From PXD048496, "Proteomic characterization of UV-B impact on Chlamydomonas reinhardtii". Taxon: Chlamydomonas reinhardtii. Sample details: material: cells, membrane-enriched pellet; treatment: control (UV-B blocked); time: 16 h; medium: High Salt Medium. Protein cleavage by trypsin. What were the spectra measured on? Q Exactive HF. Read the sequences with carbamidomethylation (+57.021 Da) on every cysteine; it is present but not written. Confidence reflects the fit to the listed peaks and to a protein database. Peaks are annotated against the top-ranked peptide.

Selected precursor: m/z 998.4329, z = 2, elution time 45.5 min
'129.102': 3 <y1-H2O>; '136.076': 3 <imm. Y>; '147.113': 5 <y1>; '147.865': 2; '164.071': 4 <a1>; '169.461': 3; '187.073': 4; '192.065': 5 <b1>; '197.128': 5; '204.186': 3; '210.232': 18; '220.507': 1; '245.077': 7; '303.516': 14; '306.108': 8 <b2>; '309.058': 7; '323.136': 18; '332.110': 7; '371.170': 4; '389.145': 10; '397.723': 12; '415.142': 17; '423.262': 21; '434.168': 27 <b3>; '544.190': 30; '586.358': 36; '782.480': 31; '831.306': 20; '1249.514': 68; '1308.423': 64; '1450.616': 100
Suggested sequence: (+27.99)-YNQLEAGEDAQEETGWK - 35%